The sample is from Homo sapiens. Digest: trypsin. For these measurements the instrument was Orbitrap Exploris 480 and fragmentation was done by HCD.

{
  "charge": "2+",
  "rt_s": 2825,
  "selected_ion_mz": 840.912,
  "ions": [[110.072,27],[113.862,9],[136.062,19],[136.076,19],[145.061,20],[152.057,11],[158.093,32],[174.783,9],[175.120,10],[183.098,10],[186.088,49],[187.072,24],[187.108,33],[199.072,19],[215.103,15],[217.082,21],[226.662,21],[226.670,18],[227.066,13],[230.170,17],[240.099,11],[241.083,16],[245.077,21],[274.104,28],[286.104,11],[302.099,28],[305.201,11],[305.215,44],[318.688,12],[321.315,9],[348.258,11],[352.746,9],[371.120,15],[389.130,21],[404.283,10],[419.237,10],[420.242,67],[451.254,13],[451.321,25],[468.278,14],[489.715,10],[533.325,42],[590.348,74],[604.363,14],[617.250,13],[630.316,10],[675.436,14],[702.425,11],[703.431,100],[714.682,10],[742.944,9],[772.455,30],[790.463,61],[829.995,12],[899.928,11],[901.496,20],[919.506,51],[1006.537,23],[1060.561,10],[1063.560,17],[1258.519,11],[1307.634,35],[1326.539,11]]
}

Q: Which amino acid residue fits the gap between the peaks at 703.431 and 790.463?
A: Subtraction gives 87.032, which matches the residue mass of serine (S) (87.032).

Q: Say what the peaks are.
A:
m/z 420.242: b1+ +[TMTpro]-D
m/z 533.325: b2+ +L
m/z 590.348: b3+ +G
m/z 703.431: b4+ +L
m/z 790.463: b5+ +S
m/z 919.506: b6+ +E
m/z 1006.537: b7+ +S
m/z 1063.560: b8+ +G
m/z 1307.634: b10+ +ED
m/z 772.455: b5-H2O+
m/z 901.496: b6-H2O+
m/z 675.436: a4+
m/z 274.104: internal-ESG
m/z 302.099: internal-GED
m/z 389.130: internal-SGED
m/z 305.215: intact tag

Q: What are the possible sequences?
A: [TMTpro]-DLGLSESGEDVNAA
Confidence in the match: confident

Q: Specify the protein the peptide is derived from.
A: Protein disulfide-isomerase A4 (PDIA4, P13667), residues 464 to 477.